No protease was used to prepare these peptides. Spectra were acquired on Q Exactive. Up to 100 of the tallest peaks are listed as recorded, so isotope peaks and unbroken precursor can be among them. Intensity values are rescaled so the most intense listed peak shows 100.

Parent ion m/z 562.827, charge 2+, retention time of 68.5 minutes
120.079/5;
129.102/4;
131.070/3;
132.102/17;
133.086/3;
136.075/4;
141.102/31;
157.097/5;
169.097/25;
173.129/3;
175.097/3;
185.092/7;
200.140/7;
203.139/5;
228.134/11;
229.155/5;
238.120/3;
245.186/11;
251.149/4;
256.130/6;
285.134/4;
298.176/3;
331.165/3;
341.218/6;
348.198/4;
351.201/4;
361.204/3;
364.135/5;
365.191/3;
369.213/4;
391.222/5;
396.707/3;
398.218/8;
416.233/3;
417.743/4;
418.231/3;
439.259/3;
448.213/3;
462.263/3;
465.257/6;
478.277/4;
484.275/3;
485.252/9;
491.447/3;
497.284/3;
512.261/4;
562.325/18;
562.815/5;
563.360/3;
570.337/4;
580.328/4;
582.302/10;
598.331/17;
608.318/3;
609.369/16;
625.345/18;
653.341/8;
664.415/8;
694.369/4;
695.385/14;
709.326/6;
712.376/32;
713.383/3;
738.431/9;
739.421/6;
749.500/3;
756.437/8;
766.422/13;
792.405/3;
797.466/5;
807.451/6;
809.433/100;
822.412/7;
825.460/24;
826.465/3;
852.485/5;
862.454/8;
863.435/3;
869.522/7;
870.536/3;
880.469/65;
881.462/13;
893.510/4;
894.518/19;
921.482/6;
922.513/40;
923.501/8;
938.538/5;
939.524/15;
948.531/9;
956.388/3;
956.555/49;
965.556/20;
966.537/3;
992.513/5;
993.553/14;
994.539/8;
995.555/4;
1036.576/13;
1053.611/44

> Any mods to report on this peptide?
No.

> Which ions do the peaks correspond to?
132.102: y1+ +L | 245.186: y2+ +L | 609.369: y5+ +HLN | 756.437: y6+ +F | 869.522: y7+ +L | 956.555: y8+ +S | 1053.611: y9+ +P | 169.097: b2+ +AP | 256.130: b3+ +S | 369.213: b4+ +L | 653.341: b6+ +FH | 766.422: b7+ +L | 880.469: b8+ +N | 993.553: b9+ +L | 497.284: b9++ | 341.218: y3-H2O+ | 739.421: y6-NH3+ | 938.538: y8-H2O+ | 939.524: y8-NH3+ | 1036.576: y9-NH3+ | 238.120: b3-H2O+ | 351.201: b4-H2O+ | 862.454: b8-H2O+ | 863.435: b8-NH3+ | 141.102: a2+ | 228.134: a3+ | 625.345: a6+ | 738.431: a7+ | 965.556: a9+ | 157.097: PS-CO internal | 185.092: PS internal | 251.149: HL internal | 285.134: FH internal | 298.176: PSL internal | 365.191: HLN internal | 398.218: LFH internal | 478.277: HLNL internal | 485.252: SLFH internal | 512.261: FHLN internal | 582.302: PSLFH internal | 695.385: PSLFHL internal | 120.079: imm(F)

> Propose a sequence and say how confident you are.
APSLFHLNLL [confident]

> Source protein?
StAR-related lipid transfer protein 13 (STARD13, Q9Y3M8), residues 815 to 824.

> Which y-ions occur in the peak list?
y1, y2, y5, y6, y7, y8 and y9.